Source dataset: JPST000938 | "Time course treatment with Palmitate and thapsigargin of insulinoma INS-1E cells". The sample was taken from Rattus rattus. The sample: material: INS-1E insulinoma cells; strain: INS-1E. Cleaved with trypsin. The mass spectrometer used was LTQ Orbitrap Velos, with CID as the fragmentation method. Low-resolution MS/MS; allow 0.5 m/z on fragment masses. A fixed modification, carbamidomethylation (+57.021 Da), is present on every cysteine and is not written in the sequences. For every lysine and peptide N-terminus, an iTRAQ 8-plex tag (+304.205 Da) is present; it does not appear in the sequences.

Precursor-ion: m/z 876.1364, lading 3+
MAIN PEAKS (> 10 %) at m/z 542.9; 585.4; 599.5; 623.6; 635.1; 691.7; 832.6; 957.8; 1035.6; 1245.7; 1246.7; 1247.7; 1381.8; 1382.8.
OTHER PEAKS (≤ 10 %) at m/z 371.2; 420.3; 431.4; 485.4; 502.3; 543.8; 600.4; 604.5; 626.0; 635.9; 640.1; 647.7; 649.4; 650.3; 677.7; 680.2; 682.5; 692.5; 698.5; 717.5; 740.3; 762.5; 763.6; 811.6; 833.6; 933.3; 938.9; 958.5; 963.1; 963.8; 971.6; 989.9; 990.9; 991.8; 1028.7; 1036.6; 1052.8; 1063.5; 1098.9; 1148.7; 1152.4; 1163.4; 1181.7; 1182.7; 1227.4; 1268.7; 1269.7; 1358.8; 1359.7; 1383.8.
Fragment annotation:
y3 431.4
y4 502.3
y5 649.4
y6 762.5
y8 1035.6
y9 1148.7
y10 1245.7
y10++ 623.6
y11 1358.8
b1 420.3
b3 604.5
b4 717.5
b5 832.6
b7++ 542.9
b8++ 599.5
b9 1268.7
b9++ 635.1
b10 1381.8
b10++ 691.7
y5 iso1 650.3
y6 iso1 763.6
b5 iso1 833.6
y8 iso1 1036.6
y10 iso1 1246.7
b9 iso1 1269.7
y11 iso1 1359.7
b10 iso1 1382.8
Leading candidate: DALLDHDLALPLCLLM(+15.99)AQQR (0.99)
Modified residues: oxidation on M16 | Monoisotopic mass: 2625.3925 Da | Backbone bonds with an ion: 14 of 19 | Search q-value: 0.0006 | Order not fixed by the main ion series: A2-L3, H6-D7, C13-L14, Q18-R20